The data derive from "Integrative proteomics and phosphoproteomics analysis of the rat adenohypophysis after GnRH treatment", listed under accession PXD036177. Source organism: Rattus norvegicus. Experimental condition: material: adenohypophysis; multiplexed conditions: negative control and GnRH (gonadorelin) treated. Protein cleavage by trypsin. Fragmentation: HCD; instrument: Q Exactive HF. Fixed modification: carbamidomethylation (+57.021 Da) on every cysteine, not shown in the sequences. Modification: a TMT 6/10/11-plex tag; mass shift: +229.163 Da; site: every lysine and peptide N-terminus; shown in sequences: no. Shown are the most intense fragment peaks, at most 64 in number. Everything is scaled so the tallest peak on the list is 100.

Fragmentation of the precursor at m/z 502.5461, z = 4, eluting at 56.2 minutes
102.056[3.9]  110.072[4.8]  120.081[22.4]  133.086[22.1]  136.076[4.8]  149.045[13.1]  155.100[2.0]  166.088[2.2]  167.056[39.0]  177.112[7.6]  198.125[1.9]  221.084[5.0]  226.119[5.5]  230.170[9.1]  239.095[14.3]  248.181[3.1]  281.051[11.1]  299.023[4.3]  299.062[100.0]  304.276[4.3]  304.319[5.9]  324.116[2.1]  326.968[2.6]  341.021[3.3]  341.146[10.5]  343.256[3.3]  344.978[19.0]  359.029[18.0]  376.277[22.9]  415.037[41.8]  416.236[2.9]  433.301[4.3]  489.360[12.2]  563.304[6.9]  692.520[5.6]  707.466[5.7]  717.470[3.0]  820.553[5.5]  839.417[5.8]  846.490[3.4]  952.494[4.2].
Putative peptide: EGFFELIPQDLIK [confident, 99%]
Mods: only the fixed ones; Molecular formula: C90[13C]8H153N17[15N]2O25; Mass error: +2.9 ppm; Share of listed intensity explained: 20%; Bond coverage: 7 of 12; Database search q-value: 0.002; Precursor neutral mass: 2006.155 Da
Identified fragments:
ion	m/z
imm(E)	102.056
imm(F)	120.081
intact tag	230.170
y1	376.277
b2	416.236
y2	489.360
b3	563.304
y4	717.470
b5	839.417
b6	952.494